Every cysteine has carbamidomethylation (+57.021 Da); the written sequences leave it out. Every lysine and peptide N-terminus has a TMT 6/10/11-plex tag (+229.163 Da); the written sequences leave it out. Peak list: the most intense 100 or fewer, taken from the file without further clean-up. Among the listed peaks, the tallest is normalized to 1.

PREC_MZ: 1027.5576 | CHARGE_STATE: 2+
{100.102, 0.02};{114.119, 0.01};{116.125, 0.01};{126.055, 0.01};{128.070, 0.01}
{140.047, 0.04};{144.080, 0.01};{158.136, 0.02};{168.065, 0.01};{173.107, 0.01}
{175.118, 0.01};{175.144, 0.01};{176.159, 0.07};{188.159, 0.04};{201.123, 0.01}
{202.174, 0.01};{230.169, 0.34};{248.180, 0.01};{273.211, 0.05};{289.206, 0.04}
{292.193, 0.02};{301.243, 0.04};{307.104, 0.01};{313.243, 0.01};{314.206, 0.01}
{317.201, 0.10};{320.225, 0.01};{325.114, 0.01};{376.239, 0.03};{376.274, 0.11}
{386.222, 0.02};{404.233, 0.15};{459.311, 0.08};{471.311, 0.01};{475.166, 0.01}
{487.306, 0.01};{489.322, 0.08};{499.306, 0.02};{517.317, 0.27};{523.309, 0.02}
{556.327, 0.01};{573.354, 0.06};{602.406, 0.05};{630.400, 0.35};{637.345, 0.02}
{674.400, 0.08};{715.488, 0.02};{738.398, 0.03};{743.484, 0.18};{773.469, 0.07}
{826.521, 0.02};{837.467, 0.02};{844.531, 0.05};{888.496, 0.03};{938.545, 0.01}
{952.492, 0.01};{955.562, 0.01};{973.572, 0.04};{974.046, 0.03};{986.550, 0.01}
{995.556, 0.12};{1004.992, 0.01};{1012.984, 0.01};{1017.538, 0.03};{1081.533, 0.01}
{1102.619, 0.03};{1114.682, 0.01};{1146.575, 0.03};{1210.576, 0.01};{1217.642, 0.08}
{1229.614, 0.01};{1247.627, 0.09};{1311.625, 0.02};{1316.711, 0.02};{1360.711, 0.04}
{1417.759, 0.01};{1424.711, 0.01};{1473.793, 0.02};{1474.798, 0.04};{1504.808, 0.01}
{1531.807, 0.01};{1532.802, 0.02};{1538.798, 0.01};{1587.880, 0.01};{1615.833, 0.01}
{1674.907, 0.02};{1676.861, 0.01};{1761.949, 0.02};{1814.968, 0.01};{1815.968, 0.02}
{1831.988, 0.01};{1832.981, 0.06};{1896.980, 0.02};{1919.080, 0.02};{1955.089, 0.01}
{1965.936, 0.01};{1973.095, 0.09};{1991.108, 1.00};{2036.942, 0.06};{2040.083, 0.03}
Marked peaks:
  376.274 y(1)
  523.309 y(2)
  738.398 y(4)
  837.467 y(5)
  952.492 y(6)
  1081.533 y(7)
  1210.576 y(8)
  1311.625 y(9)
  1424.711 y(10)
  317.201 b(1)
  404.233 b(2)
  517.317 b(3)
  630.400 b(4)
  743.484 b(5)
  844.531 b(6)
  973.572 b(7)
  1102.619 b(8)
  1217.642 b(9)
  1316.711 b(10)
  1417.759 b(11)
  1531.807 b(12)
  459.311 y(2)-CH4SO
  573.354 y(3)-CH4SO
  674.400 y(4)-CH4SO
  773.469 y(5)-CH4SO
  888.496 y(6)-CH4SO
  1017.538 y(7)-CH4SO
  1146.575 y(8)-CH4SO
  1247.627 y(9)-CH4SO
  1360.711 y(10)-CH4SO
  1473.793 y(11)-CH4SO
  386.222 b(2)-H2O
  499.306 b(3)-H2O
  826.521 b(6)-H2O
  955.562 b(7)-H2O
  289.206 a(1)
  376.239 a(2)
  489.322 a(3)
  602.406 a(4)
  715.488 a(5)
  995.556 precursor-CH4SO++
  314.206 internal-SLL
  475.166 internal-TEED
  230.169 intact tag
Matches: {"SSLLITEEDVTNM(+15.99)K": "99%"}
PTMs: oxidation on M13; Chemical formula: C82[13C]8H154N18[15N]2O31S; Mass error: -0.6 ppm; Bond coverage: 13 of 13; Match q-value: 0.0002; Protein: Spectrin beta chain (NEMVEDRAFT_v1g165235, A7S1C0); Location: 951-964; Taxon: Nematostella vectensis; Residues the ladder does not order: none

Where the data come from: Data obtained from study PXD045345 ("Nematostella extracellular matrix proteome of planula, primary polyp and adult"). Derived from Nematostella vectensis. Conditions of this sample: material: decellularized mesoglea (extracellular matrix). Protease used: trypsin. Acquired on Q Exactive.